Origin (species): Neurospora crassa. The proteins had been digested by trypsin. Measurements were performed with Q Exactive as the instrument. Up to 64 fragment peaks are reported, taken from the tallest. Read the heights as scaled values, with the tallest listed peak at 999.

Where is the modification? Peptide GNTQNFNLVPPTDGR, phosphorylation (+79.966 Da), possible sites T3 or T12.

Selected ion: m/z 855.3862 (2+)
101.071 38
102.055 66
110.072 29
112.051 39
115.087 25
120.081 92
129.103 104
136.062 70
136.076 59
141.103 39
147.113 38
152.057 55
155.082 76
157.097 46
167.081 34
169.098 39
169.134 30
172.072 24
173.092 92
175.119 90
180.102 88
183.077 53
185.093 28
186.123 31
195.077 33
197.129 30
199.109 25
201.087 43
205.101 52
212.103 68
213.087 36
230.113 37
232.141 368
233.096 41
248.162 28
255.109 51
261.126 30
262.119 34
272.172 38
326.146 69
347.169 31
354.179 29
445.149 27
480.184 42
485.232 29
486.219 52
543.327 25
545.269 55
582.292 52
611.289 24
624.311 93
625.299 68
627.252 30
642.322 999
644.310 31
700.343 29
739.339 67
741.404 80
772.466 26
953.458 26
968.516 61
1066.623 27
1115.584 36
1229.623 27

Position of the modification: T3. Written out: GNT[Phospho]QNFNLVPPTDGR. Ion evidence (y5 at 545.269, y6 at 642.322 and y9 at 968.516) fits T3, not T12.

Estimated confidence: confident, 99%
Peaks accounted for: imm Q (101.071), imm F (120.081), internal VP-28 (169.134), b2 (172.072), y1 (175.119), internal VP (197.129), internal PT (199.109), y2 (232.141), b3-98 (255.109), internal NF (262.119), y3 (347.169), y5 (545.269), y6-18 (624.311), y6-17 (625.299), y6 (642.322), y9 (968.516), y10 (1115.584), y11 (1229.623)